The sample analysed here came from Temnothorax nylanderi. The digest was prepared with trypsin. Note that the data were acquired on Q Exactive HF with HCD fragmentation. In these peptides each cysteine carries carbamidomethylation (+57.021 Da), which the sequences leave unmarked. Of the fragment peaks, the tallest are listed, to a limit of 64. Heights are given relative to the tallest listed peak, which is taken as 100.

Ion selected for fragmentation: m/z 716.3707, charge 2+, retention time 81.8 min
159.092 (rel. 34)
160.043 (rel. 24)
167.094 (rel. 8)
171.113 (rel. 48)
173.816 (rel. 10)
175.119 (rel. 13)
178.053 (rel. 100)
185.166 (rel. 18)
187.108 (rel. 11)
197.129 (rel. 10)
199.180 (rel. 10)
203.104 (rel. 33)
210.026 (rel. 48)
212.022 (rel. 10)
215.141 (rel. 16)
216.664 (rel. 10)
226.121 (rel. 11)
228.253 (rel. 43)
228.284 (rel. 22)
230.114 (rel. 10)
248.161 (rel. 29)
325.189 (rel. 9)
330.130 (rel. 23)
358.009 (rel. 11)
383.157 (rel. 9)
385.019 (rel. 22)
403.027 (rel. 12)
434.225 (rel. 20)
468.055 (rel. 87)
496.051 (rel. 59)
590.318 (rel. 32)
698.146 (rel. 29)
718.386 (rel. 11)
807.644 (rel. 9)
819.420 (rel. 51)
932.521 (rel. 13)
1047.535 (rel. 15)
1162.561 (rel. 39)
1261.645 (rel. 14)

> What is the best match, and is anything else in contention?
GIVDDITQGVADTK
Est. probability: 99%

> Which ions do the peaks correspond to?
  248.161 y2 +TK
  434.225 y4 +AD
  590.318 y6 +GV
  819.420 y8 +TQ
  1047.535 y10 +DI
  1162.561 y11 +D
  1261.645 y12 +V
  171.113 b2 +GI
  330.130 internal-VDD

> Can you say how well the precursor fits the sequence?
+1.1 ppm, based on a calculated m/z of 716.3699.

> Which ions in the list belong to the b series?
b2.